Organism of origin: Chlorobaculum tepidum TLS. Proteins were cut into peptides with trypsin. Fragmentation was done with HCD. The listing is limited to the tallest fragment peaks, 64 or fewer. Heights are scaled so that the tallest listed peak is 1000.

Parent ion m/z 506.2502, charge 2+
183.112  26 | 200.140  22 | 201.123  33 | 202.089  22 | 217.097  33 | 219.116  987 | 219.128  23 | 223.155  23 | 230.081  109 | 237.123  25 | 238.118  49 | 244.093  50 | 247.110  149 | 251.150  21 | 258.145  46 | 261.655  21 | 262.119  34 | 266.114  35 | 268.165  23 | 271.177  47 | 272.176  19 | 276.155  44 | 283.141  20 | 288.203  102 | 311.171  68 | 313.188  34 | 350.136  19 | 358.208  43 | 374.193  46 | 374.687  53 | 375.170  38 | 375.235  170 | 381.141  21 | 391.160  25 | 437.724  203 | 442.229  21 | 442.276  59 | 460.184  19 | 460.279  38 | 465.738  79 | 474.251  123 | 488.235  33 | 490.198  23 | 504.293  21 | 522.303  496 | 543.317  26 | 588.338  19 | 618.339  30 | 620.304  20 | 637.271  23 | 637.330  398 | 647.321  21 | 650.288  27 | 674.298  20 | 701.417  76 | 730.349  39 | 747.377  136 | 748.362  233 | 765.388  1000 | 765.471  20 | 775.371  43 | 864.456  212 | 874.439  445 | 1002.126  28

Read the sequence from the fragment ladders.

The precursor's neutral mass is 1010.486 Da, given m/z 506.2502 and charge 2+.

y-ion series, C-terminus onward, starting at 19.018 (water plus a proton):
y2 288.203: +269.185 = a gap consistent with L/I + R
y3 375.235: +87.032 = S
y4 522.303: +147.068 = F
y5 637.330: +115.027 = D
y6 765.388: +128.058 = Q
y7 864.456: +99.068 = V
Subtract the last y ion from the whole peptide (MH+): 147.04 = M(+15.99)

b ions: N-terminus first, starting mass one proton (1.007):
b2 247.110: +246.103 = a gap consistent with M(+15.99) + V
b3 375.170: +128.060 = Q
b4 490.198: +115.028 = D
b5 637.271: +147.073 = F
How far from the last b ion to MH+ minus water? 356.21 = residues left unassigned

Putting the steps together: M[Oxidation]VQDFS<gap 269.185>. This is not a full sequence.

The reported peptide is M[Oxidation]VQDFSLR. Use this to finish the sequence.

269.185: LR, 269.185 by calculation
Total: 1010.486 Da calculated, 1010.486 Da from the precursor.

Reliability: very strong, 99%
Annotation: 288.203 -> y2 +LR; 375.235 -> y3 +S; 522.303 -> y4 +F; 261.655 -> y4 2+; 637.330 -> y5 +D; 765.388 -> y6 +Q; 864.456 -> y7 +V; 247.110 -> b2 +M[Oxidation]V; 375.170 -> b3 +Q; 490.198 -> b4 +D; 637.271 -> b5 +F; 271.177 -> y2-NH3; 358.208 -> y3-NH3; 504.293 -> y4-H2O; 620.304 -> y5-NH3; 747.377 -> y6-H2O; 748.362 -> y6-NH3; 374.193 -> y6-H2O 2+; 374.687 -> y6-NH3 2+; 183.112 -> b2-CH4SO; 311.171 -> b3-CH4SO; 219.116 -> a2; 474.251 -> prec-CH4SO 2+; 201.123 -> int SL; 244.093 -> int QD; 350.136 -> int DFS; 391.160 -> int QDF